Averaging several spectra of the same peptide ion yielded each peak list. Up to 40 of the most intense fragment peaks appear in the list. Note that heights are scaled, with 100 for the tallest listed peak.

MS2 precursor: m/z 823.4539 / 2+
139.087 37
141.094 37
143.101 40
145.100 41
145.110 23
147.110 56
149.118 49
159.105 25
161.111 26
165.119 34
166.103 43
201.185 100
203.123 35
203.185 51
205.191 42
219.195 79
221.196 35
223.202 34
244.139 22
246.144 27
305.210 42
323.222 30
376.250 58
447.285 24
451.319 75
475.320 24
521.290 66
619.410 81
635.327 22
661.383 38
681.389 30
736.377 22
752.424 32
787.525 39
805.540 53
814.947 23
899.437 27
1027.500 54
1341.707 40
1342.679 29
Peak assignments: y1 451.319 | y3 619.410 | b2 521.290 | b3 635.327 | b4 736.377 | b5 899.437 | b6 1027.500 | p-17^2 814.947 | intact tag 305.210
Ranked matches:
  (itraq8)-TDNTYQPAK(itraq8)	high, 99%
Modified residues: an iTRAQ 8-plex tag on the N-terminus and an iTRAQ 8-plex tag on K9
Molecular formula: C58[13C]14H116N18[15N]2O23
Source protein: Disulfide-bond oxidoreductase YghU (yghU, Q46845)
Species: Escherichia coli

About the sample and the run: Species: Escherichia coli. Ions fragmented via HCD.